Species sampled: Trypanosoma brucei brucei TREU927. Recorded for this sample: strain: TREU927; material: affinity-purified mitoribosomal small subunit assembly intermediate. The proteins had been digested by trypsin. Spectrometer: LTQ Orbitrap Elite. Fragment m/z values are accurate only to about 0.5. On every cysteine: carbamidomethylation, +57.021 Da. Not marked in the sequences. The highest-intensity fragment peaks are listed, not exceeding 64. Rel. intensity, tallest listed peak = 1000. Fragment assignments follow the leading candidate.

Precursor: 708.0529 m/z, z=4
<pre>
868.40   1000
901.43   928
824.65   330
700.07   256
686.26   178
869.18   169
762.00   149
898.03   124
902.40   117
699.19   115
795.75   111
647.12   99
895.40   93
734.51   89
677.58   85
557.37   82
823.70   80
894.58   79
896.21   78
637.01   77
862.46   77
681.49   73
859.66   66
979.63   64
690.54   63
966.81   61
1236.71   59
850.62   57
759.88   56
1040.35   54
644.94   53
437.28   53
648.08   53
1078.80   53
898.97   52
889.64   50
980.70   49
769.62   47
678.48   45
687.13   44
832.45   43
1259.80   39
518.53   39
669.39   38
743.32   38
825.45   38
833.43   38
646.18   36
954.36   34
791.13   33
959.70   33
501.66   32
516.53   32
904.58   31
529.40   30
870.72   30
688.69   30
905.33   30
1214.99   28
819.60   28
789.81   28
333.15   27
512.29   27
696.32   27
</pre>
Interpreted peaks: 677.58 y7+ | 734.51 y8+ +G | 894.58 y9+ +C | 647.12 y12++ +CTH | 832.45 y15++ +QQD | 898.03 y16++ +M | 762.00 y20+++ | 795.75 y21+++ +T | 824.65 y22+++ +S | 868.40 y23+++ +M | 901.43 y24+++ +V | 769.62 b13++ | 895.40 y24-H2O+++ | 529.40 b5-H2O+ | 678.48 y7+ isotope
Rank 1: KVMSTGFFHMQQDCTHCGGTGETGR
Confidence in the match: secure, 99%
Close rivals: none
PTMs: only the fixed ones | Elemental formula: C115H177N37O39S4 | Theoretical neutral mass: 2828.1887 Da | Matched intensity: 53% | Bond coverage: 11 of 24 | Precursor neutral mass: 2828.182 Da | Order not shown by the fragments: G6-H9, Q11-D13, C14-H16, G19-R25